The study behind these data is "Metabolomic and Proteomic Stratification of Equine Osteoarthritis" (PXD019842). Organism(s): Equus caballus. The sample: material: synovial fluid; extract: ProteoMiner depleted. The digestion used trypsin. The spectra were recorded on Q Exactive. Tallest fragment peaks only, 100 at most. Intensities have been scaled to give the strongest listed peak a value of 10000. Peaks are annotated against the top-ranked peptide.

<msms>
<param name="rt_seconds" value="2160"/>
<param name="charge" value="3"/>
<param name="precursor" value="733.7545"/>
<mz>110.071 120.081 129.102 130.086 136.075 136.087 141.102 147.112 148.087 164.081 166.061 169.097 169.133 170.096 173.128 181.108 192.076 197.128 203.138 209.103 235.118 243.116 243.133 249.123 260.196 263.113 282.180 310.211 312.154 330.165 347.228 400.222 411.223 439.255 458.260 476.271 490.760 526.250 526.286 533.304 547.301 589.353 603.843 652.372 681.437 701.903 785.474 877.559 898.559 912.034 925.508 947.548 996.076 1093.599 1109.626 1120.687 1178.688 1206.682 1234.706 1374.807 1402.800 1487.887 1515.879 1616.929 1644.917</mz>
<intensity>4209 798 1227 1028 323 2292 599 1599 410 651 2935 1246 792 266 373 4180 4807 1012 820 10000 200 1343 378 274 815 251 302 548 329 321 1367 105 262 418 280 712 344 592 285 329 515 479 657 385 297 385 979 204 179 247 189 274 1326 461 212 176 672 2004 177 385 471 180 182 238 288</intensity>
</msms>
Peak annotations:
b2: 209.103
Imm-H: 110.071
a2: 181.108
y1: 147.112
y3: 347.228
y18++: 996.076
internal-PA: 169.097
y1-H2O: 129.102
y1-NH3: 130.086
internal-PV: 197.128
y7: 785.474
y2: 260.196
internal-PV-CO: 169.133
y4: 476.271
internal-PA-CO: 141.102
internal-PALED: 526.250
internal-LPV: 310.211
y5: 589.353
internal-PVLE: 439.255
internal-LE: 243.133
internal-LES-H2O: 312.154
internal-LES: 330.165
internal-PAL: 282.180
internal-PVLES: 526.286
y4-H2O: 458.260
y17++: 947.548
internal-PALE: 411.223
y16++: 912.034
internal-HP: 235.118
y8: 898.559
Candidate: AHPALEDLRQGLLPVLESLK - 99%
Mods: none | Formula: C99H167N27O29 | Theoretical neutral mass: 2198.2423 Da | Precursor mass error: -0.3 ppm | Bond coverage: 10 of 19 | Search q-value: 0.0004